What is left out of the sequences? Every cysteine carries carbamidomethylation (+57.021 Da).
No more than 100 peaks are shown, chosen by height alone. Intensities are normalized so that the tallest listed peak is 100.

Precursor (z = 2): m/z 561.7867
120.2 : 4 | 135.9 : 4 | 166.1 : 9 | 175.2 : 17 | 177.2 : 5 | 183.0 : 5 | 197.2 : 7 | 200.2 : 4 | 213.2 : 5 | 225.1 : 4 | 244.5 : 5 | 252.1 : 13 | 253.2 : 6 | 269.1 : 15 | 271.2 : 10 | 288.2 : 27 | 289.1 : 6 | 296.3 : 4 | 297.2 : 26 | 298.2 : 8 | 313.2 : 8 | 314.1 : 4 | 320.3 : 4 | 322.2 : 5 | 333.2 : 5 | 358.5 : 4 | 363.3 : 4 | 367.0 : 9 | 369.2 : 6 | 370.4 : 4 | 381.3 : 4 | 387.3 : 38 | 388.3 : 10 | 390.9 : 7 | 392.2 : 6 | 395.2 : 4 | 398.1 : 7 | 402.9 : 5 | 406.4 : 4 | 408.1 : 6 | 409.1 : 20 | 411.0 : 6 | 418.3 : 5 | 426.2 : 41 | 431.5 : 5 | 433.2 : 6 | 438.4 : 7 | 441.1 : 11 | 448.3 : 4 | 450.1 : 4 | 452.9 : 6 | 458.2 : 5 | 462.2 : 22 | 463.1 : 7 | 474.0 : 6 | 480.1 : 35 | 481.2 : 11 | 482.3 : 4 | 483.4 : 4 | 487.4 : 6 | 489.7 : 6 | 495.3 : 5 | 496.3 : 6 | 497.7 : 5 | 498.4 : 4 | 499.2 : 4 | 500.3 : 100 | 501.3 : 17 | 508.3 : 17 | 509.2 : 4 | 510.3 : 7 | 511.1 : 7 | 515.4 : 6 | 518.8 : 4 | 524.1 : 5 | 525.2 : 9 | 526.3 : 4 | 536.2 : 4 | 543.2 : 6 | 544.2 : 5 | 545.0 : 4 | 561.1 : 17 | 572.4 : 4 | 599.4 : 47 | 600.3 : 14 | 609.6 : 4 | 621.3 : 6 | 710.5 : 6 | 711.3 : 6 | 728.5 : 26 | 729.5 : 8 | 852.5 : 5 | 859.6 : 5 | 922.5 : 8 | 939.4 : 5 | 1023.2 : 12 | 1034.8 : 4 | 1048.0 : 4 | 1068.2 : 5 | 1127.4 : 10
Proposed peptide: [Acetyl]-AS[Phospho]NEVLVLR
Conf.: 99%
PTMs: acetylation on the N-terminus and phosphorylation on S2 | Precursor error: +9.5 ppm | Intensity explained: 44% | Backbone bonds with an ion: 6 of 8 | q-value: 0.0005 | From protein: Small ribosomal subunit protein RACK1 (ASC1, P38011) | Organism: Saccharomyces cerevisiae
Fragment assignments: 175.2: y(1) | 183.0: b(2)-H3PO4 | 271.2: y(2)-NH3 | 288.2: y(2) | 297.2: b(3)-H3PO4 | 367.0: a(3) | 387.3: y(3) | 388.3: y(3)+i | 395.2: b(3) | 426.2: b(4)-H3PO4 | 483.4: y(4)-NH3 | 500.3: y(4) | 501.3: y(4)+i | 524.1: b(4) | 525.2: b(5)-H3PO4 | 599.4: y(5) | 600.3: y(5)+i | 710.5: y(6)-H2O | 728.5: y(6) | 729.5: y(6)+i

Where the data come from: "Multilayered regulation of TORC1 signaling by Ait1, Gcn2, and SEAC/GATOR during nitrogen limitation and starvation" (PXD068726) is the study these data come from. The sample is from Saccharomyces cerevisiae. The study examines how the TORC1 regulators Ait1, Gcn2 and SEAC/GATOR tune TORC1 signalling in budding yeast as cells shift from glutamine to proline medium and then to complete nitrogen starvation. Phosphoproteomics, with total protein measured from the enrichment flow-through, is compared across mutant strains and nitrogen conditions. Digested with trypsin. The peptides were measured on Orbitrap Fusion Lumos. Expect fragment mass errors of up to 0.5 m/z.